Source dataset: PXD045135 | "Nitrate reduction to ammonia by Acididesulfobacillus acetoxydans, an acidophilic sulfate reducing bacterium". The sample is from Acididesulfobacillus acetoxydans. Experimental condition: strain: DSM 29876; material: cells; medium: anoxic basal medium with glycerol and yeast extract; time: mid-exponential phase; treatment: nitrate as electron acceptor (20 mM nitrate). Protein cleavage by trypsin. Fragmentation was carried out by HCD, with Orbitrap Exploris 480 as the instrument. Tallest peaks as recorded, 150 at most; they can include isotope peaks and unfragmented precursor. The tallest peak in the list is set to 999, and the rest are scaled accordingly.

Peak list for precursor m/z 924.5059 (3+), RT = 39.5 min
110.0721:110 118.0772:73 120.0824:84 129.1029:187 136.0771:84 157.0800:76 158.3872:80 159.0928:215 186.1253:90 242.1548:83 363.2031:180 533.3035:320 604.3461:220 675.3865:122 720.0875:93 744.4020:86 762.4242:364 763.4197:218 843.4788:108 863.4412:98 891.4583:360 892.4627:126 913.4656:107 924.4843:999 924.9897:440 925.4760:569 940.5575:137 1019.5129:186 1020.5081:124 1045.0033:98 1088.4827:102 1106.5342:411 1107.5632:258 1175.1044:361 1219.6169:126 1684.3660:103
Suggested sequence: GKIIAWGLTPTLTAELSQESAAGLTSR (prob. 0.90)
Modifications: none
Formula: C122H203N33O40
Calculated mass: 2770.4865 Da
Precursor mass error: +3.4 ppm
Explained intensity: 41%
Bond coverage: 11 of 26
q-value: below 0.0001
Neutral mass: 2770.496 Da
Peak identities: 363.2031 y3, 533.3035 y5, 604.3461 y6, 675.3865 y7, 762.4242 y8, 891.4583 y9, 1019.5129 y10, 1106.5342 y11, 1219.6169 y12, 186.1253 b2, 940.5575 b9, 744.4020 y8-18, 159.0928 Imm-W, 892.4627 y9+i, 1020.5081 y10+i